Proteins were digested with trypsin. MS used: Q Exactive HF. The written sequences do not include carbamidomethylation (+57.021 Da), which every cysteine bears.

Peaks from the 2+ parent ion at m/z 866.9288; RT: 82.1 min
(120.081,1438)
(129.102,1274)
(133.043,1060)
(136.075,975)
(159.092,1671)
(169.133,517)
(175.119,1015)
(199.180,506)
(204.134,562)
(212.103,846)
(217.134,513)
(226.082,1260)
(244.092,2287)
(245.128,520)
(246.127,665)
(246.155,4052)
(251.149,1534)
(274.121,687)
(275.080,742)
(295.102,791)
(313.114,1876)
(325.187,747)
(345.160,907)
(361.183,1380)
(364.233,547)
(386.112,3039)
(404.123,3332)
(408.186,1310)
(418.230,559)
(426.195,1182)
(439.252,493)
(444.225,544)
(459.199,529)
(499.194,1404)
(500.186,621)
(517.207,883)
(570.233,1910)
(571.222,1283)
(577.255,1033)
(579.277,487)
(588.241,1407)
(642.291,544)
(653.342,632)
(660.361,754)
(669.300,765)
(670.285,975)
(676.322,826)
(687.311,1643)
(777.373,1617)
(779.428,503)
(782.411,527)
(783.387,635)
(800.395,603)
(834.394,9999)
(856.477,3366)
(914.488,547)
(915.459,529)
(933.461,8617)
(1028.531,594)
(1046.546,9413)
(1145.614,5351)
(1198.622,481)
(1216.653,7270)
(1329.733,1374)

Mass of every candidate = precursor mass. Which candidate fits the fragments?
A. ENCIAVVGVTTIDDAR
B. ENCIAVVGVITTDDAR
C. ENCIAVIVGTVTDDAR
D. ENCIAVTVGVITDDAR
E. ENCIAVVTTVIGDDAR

C
Ion matches (b and y): 12 for A, 13 for B, 18 for C, 13 for D and 12 for E.

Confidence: confident, 99%
Peak assignments:
ion	m/z
imm(C(cam))	133.04
y1	175.12
b2-H2O	226.08
b2	244.09
internal-CI-CO	246.13
y2	246.16
internal-CI	274.12
internal-NC	275.08
internal-CIA	345.16
y3	361.18
b3-H2O	386.11
b3	404.12
internal-CIAV	444.23
internal-NCIA	459.20
b4-H2O	499.19
b4	517.21
b5-H2O	570.23
b5-NH3	571.22
y5	577.26
b5	588.24
b6-H2O	669.30
b6-NH3	670.29
y6	676.32
b6	687.31
y7	777.37
b7	800.40
y8	834.39
y9-H2O	915.46
y9	933.46
y10-H2O	1028.53
y10	1046.55
y11	1145.61
y12	1216.65
y13	1329.73